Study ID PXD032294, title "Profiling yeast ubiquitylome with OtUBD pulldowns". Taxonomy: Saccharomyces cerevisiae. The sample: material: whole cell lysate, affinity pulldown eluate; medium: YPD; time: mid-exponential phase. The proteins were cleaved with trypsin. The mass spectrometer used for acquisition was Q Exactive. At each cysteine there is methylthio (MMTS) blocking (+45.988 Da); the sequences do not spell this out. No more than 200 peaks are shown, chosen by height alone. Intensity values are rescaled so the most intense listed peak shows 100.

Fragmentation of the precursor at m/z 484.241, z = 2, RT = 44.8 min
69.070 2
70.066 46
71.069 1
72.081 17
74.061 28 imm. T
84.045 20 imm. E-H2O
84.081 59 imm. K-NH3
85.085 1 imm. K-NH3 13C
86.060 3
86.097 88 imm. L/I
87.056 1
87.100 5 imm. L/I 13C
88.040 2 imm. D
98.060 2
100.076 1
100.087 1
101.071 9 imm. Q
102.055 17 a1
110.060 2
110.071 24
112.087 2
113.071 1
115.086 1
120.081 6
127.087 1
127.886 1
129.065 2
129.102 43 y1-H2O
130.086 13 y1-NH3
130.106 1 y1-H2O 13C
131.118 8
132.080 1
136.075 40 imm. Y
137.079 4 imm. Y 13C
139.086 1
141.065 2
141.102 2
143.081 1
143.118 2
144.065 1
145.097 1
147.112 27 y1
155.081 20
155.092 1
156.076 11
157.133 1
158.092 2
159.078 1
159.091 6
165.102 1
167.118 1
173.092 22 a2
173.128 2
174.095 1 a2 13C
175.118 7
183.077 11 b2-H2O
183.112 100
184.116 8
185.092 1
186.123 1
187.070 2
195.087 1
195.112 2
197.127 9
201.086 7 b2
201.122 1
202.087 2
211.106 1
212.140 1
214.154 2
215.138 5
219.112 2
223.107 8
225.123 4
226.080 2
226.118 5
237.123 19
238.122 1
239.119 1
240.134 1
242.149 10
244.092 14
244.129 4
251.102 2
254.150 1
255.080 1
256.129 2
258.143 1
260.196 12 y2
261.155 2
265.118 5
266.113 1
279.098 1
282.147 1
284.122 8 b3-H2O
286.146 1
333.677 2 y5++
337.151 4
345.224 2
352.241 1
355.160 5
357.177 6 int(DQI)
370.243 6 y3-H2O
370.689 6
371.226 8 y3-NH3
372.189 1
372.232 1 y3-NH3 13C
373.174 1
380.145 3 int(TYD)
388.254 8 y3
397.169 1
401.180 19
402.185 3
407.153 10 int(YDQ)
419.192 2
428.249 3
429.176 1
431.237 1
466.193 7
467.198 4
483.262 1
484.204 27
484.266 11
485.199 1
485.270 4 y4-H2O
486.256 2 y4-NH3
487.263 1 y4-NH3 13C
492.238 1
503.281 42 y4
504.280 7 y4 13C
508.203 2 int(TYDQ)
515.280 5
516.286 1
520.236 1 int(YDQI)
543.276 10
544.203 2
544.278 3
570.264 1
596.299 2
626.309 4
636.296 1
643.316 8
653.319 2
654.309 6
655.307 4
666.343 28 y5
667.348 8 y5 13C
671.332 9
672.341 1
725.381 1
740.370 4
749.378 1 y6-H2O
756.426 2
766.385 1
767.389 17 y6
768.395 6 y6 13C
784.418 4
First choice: EATYDQIK, high
PTMs: none | Theoretical neutral mass: 966.4658 Da | Share of listed intensity explained: 50% | Cleavages seen: 6 of 7 | Source protein: Glyceraldehyde-3-phosphate dehydrogenase 1 (TDH1, P00360) | Residues: 250-257